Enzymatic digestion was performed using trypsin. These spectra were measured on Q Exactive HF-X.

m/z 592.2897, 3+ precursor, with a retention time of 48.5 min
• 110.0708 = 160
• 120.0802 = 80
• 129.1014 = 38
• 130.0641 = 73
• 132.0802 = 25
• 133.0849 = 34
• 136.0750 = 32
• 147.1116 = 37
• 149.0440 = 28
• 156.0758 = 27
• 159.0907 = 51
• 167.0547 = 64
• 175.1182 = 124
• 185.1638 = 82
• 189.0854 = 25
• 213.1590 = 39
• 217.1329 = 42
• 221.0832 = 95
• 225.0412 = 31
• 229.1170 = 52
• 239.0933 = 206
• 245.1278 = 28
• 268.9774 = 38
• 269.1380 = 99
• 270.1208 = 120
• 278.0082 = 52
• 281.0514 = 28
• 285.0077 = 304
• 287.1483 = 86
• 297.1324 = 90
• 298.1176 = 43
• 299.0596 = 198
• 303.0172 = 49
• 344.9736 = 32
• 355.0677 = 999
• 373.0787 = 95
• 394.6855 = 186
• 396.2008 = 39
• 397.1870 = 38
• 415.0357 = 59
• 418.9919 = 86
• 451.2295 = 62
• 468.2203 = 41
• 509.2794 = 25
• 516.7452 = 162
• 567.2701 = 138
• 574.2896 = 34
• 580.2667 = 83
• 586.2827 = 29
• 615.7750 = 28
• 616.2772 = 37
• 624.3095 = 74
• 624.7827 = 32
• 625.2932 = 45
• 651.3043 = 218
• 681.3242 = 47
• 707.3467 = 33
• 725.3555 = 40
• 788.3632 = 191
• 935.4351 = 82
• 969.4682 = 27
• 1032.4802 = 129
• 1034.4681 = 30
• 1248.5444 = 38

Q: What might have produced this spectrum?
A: QWVIDTPFHAEFER [99%]

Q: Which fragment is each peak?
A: 175.1182 = y(1) | 451.2295 = y(3) | 580.2667 = y(4) | 651.3043 = y(5) | 788.3632 = y(6) | 394.6855 = y(6)^2 | 935.4351 = y(7) | 468.2203 = y(7)^2 | 1032.4802 = y(8) | 516.7452 = y(8)^2 | 567.2701 = y(9)^2 | 1248.5444 = y(10) | 624.7827 = y(10)^2 | 681.3242 = y(11)^2 | 615.7750 = y(10)-H2O^2 | 616.2772 = y(10)-NH3^2 | 297.1324 = b(2)-H2O | 298.1176 = b(2)-NH3 | 396.2008 = b(3)-H2O | 397.1870 = b(3)-NH3 | 509.2794 = b(4)-H2O | 624.3095 = b(5)-H2O | 625.2932 = b(5)-NH3 | 725.3555 = b(6)-H2O | 969.4682 = b(8)-H2O | 287.1483 = a(2) | 586.2827 = precursor-H2O^3 | 185.1638 = int. VI-CO | 213.1590 = int. VI | 217.1329 = int. PF-CO | 229.1170 = int. ID | 245.1278 = int. PF | 110.0708 = immonium H | 120.0802 = immonium F | 159.0907 = immonium W

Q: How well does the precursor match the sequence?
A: Calc. m/z 592.2898, error -0.1 ppm.